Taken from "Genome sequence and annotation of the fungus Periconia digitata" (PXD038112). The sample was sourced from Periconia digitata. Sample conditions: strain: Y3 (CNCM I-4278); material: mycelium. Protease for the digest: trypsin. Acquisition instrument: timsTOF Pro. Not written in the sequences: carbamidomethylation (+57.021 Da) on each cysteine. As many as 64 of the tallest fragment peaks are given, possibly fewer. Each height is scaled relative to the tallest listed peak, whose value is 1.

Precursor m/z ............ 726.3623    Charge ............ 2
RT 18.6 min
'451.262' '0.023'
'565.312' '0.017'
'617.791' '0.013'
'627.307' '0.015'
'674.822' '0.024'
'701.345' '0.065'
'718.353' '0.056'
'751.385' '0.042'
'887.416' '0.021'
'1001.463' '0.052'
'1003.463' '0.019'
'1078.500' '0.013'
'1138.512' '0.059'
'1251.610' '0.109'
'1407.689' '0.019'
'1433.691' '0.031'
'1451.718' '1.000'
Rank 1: TVLHNWPDDGAVK
Reliability: confident, 99%
Species: Periconia digitata | Precursor neutral mass: 1450.710 Da | Order not fixed by the main ion series: T1-V2, P7-D9, G10-K13
Fragment assignments: 451.262 [b(4)] | 565.312 [b(5)] | 617.791 [y(11)-NH3 2+] | 701.345 [y(7)] | 751.385 [b(6)] | 887.416 [y(8)] | 1001.463 [y(9)] | 1078.500 [b(9)] | 1138.512 [y(10)] | 1251.610 [y(11)] | 1451.718 [parent]